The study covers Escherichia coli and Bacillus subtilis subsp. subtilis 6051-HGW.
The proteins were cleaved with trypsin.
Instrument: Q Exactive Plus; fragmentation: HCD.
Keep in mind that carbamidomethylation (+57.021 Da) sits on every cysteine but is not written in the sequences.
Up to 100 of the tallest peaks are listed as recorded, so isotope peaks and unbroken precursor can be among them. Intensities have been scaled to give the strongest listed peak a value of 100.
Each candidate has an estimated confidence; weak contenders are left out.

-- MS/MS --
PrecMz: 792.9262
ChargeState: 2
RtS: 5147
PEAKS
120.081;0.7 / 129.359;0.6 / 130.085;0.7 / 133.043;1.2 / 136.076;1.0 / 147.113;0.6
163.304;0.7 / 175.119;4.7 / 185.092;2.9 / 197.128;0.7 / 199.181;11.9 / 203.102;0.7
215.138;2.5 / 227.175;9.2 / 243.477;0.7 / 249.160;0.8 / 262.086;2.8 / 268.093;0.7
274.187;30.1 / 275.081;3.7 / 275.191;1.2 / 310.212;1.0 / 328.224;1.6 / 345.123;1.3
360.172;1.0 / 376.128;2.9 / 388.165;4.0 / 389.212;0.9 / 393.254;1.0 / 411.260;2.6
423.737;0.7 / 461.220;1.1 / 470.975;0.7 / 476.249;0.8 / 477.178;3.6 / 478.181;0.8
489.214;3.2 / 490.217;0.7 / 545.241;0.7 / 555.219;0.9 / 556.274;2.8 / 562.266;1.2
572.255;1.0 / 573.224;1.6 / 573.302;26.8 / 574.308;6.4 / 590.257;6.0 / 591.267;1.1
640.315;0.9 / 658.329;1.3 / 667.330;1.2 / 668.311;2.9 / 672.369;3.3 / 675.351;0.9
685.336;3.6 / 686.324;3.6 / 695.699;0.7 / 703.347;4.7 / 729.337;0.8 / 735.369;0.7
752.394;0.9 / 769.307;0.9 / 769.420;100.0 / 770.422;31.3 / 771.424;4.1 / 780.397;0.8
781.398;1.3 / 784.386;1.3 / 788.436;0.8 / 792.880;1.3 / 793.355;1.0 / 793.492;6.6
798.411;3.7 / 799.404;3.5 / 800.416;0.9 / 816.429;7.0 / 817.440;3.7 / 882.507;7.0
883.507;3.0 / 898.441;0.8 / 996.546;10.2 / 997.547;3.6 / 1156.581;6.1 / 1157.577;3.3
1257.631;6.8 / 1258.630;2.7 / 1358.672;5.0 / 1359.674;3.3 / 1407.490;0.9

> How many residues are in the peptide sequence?
14 residues in total.

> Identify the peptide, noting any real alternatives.
LLTTCNIPVPSDVR (confident)

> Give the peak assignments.
769.420: y7, 770.422: y7 13C, 274.187: y2, 573.302: y5, 199.181: a2, 996.546: y9, 227.175: b2, 816.429: b7, 882.507: y8, 1257.631: y11, 574.308: y5 13C, 1156.581: y10, 1358.672: y12, 703.347: b6, 175.119: y1, 771.424: y7 13C2, 388.165: CNI internal, 798.411: b7-18, 275.081: CN internal, 997.547: y9 13C, 685.336: b6-18, 477.178: TTCN internal, 686.324: b6-17, 799.404: b7-17, 1359.674: y12 13C, 1157.577: y10 13C, 672.369: y6, 489.214: TCNI internal, 883.507: y8 13C, 376.128: TCN internal, 185.092: PS internal, 556.274: y5-17, 262.086: TC internal, 1258.630: y11 13C, 411.260: b4-18, 215.138: LT internal, 328.224: b3, 133.043: imm C(cam), 275.191: y2 13C, 310.212: b3-18, 389.212: y3, 752.394: y7-17, 675.351: a6, 476.249: y4, 478.181: TTCN internal 13C, 788.436: a7, 203.102: TT internal, 490.217: TCNI internal 13C, 197.128: PV internal

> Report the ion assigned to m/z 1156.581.
The peak at m/z 1156.581 is y10: the last 10 residues (CNIPVPSDVR), charge 1+.

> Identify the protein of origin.
Phosphoglycerate kinase (pgk, Q8XD03, Escherichia coli), residues 245 to 258.

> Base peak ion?
mz=769.420; ion=y7; description=the last 7 residues (PVPSDVR), charge 1+